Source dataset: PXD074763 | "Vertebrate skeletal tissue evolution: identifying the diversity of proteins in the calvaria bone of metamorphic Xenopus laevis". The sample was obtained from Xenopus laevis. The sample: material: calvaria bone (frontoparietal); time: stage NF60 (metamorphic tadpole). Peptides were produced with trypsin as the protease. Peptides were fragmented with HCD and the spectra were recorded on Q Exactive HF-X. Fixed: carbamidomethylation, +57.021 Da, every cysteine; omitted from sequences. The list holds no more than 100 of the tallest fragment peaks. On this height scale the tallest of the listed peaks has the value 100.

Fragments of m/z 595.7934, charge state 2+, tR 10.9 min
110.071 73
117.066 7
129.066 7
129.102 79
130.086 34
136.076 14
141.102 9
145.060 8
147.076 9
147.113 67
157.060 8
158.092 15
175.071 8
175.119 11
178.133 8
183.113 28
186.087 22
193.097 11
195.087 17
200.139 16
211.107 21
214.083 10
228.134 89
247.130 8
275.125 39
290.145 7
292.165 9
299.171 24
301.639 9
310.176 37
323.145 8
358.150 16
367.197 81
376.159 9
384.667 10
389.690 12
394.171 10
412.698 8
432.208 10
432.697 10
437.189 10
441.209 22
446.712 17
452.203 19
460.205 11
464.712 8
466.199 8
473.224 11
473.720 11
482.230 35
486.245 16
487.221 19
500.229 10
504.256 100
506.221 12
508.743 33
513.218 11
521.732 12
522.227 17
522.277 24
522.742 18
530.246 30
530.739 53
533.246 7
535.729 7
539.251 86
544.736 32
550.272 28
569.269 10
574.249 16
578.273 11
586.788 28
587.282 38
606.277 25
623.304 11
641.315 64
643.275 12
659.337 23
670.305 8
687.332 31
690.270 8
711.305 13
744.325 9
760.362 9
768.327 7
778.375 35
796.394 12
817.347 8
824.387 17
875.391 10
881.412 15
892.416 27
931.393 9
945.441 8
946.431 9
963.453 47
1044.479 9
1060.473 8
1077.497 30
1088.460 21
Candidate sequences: {"INANHHHGYK": 0.99}
PTMs: none
Monoisotopic mass: 1189.5741 Da
Backbone bonds with an ion: 9 of 9
Termini: one end was not made by the enzyme
Assignments:
110.071,H immonium
129.102,y1-H2O
130.086,y1-NH3
136.076,Y immonium
147.113,y1
158.092,int NA-CO
186.087,int NA
195.087,int HG
200.139,a2
211.107,b2-NH3
228.134,b2
247.130,int HH-CO
275.125,int HH
292.165,y2-H2O
299.171,b3
310.176,y2
323.145,int ANH
358.150,int HGY
367.197,y3
389.690,y6++
412.698,b7++
432.208,b8-H2O++
432.697,b8-NH3++
437.189,int NANH
441.209,b8++
446.712,y7++
460.205,int ANHH
473.720,y8-NH3++
482.230,y8++
486.245,y4-H2O
504.256,y4
522.277,a5
522.742,b9++
530.739,y9-NH3++
533.246,b5-NH3
539.251,y9++
550.272,b5
586.788,p-H2O++
587.282,p-NH3++
641.315,y5
659.337,a6
670.305,b6-NH3
687.332,b6
778.375,y6
796.394,a7
824.387,b7
875.391,y7-NH3
881.412,b8
892.416,y7
946.431,y8-NH3
963.453,y8
1044.479,b9
1060.473,y9-NH3
1077.497,y9